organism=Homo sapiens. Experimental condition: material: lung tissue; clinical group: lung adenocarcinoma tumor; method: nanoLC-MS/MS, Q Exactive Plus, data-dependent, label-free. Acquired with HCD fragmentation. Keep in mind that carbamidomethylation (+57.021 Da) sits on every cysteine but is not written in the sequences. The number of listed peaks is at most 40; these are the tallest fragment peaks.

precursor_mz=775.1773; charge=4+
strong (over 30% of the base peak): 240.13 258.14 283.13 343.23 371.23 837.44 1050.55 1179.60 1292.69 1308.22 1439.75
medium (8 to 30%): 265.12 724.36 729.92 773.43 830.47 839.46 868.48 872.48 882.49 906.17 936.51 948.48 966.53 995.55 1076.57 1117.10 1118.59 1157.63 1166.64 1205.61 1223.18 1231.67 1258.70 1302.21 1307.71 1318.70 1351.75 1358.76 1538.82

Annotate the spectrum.
- y2, 283.13
- y6, 724.36
- y7, 837.44
- y8, 936.51
- y9, 1050.55
- y10, 1179.60
- y11, 1292.69
- y12, 1439.75
- y13, 1538.82
- y25³⁺, 966.53
- y26³⁺, 995.55
- b3, 258.14
- b4, 371.23
- b12, 1318.70
- b23³⁺, 882.49
- b24²⁺, 1358.76
- b24³⁺, 906.17
- y2-H2O, 265.12
- b3-H2O, 240.13
- a4, 343.23

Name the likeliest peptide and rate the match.
ISGLIYEETRGVLKVFLENVIRDAVTY
ID confidence: 99%

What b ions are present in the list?
b3, b4, b12, b23 and b24.

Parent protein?
Histone H4 (H4C1, P62805), residues 47 to 73.